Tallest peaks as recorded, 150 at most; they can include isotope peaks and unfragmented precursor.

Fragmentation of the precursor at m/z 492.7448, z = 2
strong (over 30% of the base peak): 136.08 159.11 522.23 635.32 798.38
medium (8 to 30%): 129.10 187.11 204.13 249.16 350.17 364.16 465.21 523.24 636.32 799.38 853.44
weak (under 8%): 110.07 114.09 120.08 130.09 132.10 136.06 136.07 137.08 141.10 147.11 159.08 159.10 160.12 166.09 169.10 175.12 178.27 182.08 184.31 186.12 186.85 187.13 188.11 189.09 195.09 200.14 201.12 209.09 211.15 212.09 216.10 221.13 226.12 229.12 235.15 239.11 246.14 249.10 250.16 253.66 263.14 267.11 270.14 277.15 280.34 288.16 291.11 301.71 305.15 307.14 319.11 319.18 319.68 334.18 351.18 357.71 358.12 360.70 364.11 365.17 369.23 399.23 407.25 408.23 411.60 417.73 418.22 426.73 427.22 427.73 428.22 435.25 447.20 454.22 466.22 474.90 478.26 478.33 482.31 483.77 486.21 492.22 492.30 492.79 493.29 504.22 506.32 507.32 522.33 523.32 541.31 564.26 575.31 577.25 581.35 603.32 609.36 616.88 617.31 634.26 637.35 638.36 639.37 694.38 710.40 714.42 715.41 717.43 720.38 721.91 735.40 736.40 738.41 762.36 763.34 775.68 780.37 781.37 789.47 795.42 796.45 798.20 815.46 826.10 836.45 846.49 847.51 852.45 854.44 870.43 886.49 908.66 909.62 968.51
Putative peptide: SVYLGTGCGK
Probability correct: 99%
Modifications: none | Calculated monoisotopic mass: 983.4746 Da | Precursor error: +0.4 ppm | Intensity explained: 70% | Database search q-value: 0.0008 | Neutral mass: 983.475 Da
Peak assignments: a2 = 159.11; y6 = 522.23; y8 = 798.38; imm. Y = 136.08; y7 = 635.32; b2 = 187.11; y8+i = 799.38; int. YL-28 = 249.16; b3 = 350.17; y4 = 364.16; y6+i = 523.24; y1-18 = 129.10; y7+i = 636.32; y5 = 465.21; y2 = 204.13; int. YL = 277.15; y3 = 307.14; y6-18 = 504.22; y8-18 = 780.37; a2+i = 160.12; b2-18 = 169.10; int. GTG = 216.10; imm. Y+i = 137.08; int. YL-28+i = 250.16; y2-18 = 186.12; y5+i = 466.22; b3+i = 351.18; y8-18+i = 781.37; y4+i = 365.17; y5-18 = 447.20; int. VY-28 = 235.15; int. YLG = 334.18; b8-18 = 763.34; y1-17 = 130.09; y1 = 147.11; int. GTGC = 319.11; b6-18 = 603.32; int. VY = 263.14; b2+i = 188.11

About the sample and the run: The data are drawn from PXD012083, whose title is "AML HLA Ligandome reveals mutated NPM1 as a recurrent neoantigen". Origin (species): Homo sapiens. Experimental condition: clinical group: acute myeloid leukemia; extract: HLA-bound peptides (immunoprecipitation). Note that the peptides were measured with no protease digestion. The data were collected using HCD fragmentation.